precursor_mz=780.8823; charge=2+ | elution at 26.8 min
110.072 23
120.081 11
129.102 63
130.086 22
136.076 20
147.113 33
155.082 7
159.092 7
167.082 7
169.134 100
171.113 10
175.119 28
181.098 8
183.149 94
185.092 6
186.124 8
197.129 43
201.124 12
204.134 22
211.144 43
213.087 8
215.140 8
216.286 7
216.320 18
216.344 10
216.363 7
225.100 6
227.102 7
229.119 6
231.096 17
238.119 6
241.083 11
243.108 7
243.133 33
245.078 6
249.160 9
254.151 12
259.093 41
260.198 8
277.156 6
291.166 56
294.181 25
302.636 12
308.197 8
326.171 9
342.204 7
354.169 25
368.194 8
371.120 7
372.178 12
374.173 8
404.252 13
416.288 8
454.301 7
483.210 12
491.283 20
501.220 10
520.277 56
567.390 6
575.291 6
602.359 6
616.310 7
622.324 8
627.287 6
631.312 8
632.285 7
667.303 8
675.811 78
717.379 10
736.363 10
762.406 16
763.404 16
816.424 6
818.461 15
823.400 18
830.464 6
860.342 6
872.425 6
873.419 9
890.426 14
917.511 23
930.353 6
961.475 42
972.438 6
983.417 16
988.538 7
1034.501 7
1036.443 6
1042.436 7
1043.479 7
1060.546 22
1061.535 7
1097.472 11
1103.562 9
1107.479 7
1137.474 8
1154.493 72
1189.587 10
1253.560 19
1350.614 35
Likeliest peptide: EELEVAQNQPEFK - secure
Modifications: none | Precursor mass error: +2.1 ppm | Intensity explained: 27% | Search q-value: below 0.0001 | Source protein: Glucose transporter (EmGLUT1, A0A068YFC7) | Residues: 240-252 | Protein's organism: Echinococcus multilocularis
Fragment annotation: 120.08 [imm(F)]; 129.10 [y1-H2O]; 130.09 [y1-NH3]; 147.11 [y1]; 231.10 [a2]; 241.08 [b2-H2O]; 259.09 [b2]; 277.16 [y2-NH3]; 294.18 [y2]; 342.20 [int. LEV]; 354.17 [b3-H2O]; 372.18 [b3]; 374.17 [int. PEF]; 483.21 [b4-H2O]; 501.22 [b4]; 520.28 [y4]; 631.31 [y5-NH3]; 872.43 [y7-H2O]; 873.42 [y7-NH3]; 961.48 [y8]; 1060.55 [y9]; 1189.59 [y10]

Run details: organism=Echinococcus multilocularis. Sample details: material: metacestode vesicle tissue; method: nanoLC C18, Q Exactive, data-dependent label-free. Digestion was done with trypsin. Fragmentation = HCD.